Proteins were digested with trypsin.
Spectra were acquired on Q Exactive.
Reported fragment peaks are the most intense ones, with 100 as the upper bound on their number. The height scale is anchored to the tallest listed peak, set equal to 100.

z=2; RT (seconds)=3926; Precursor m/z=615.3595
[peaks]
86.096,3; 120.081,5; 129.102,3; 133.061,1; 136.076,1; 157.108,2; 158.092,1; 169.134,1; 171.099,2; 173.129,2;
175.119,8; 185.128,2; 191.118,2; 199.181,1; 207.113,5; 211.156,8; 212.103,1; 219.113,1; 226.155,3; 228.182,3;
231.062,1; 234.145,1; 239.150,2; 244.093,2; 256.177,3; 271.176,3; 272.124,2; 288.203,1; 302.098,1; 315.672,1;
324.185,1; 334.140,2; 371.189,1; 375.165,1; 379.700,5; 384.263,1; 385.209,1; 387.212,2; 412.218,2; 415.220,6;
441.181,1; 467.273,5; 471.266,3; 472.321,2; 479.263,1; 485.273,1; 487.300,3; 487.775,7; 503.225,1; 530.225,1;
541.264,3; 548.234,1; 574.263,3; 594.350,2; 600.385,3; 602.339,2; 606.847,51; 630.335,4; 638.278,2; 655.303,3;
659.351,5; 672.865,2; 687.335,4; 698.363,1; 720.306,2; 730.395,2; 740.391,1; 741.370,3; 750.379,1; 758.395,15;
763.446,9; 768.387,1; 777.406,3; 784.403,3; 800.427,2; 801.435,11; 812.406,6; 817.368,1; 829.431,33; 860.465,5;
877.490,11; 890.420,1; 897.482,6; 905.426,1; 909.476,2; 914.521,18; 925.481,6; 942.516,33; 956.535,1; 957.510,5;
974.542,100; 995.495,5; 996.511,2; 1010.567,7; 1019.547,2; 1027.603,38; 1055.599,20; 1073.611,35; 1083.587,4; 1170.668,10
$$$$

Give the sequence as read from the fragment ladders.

Precursor m/z 615.3595, charge 2+, neutral mass 1228.704 Da.

y ladder, starting at 19.018 for water plus a proton, read from the C-terminus:
y1 175.119: +156.101 = R
y2 288.203: +113.084 = L/I
y4 472.321: +184.118 = tentatively A + L/I, order unknown
y5 600.385: +128.064 = Q
y6 763.446: +163.061 = Y
y7 877.490: +114.044 = N
y8 974.542: +97.052 = P
y9 1073.611: +99.069 = V
MH+ - last y ion: 156.10 = R

The b series is read from the N-terminus and starts from a proton (1.007):
b2 256.177: +255.170 = tentatively R + V, order unknown
b4 467.273: +211.096 = tentatively N + P, order unknown
b5 630.335: +163.062 = Y
b6 758.395: +128.060 = Q
b7 829.431: +71.036 = A
b8 942.516: +113.085 = L/I
b9 1055.599: +113.083 = L/I
Step from the last b ion to MH+ less water: 156.10 = R

RVPNYQALLR is the matched peptide, and its calculated mass is 1228.704 Da. The masses do not tell L from I, so that choice is not read from the ladders.

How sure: confident
Peak annotations: 974.542 is y8 | 606.847 is precursor-NH3^2 | 1027.603 is a9 | 1073.611 is y9 | 942.516 is b8 | 829.431 is b7 | 1055.599 is b9 | 914.521 is a8 | 758.395 is b6 | 877.490 is y7 | 801.435 is a7 | 763.446 is y6 | 175.119 is y1 | 487.775 is y8^2 | 925.481 is b8-NH3 | 415.220 is b7^2 | 812.406 is b7-NH3 | 957.510 is y8-NH3 | 860.465 is y7-NH3 | 379.700 is b6^2 | 467.273 is b4 | 630.335 is b5 | 228.182 is a2 | 86.096 is L/I immonium | 600.385 is y5 | 271.176 is y2-NH3 | 741.370 is b6-NH3 | 574.263 is int. PNYQA | 256.177 is b2 | 472.321 is y4 | 602.339 is a5 | 730.395 is a6 | 157.108 is y1-H2O | 239.150 is b2-NH3 | 185.128 is int. AL | 375.165 is int. PNY | 371.189 is b6-NH3^2 | 136.076 is Y immonium | 503.225 is int. PNYQ | 288.203 is y2 | 479.263 is y8-NH3^2 | 315.672 is b5^2 | 212.103 is int. PN | 158.092 is y1-NH3 | 740.391 is b6-H2O | 384.263 is y3-NH3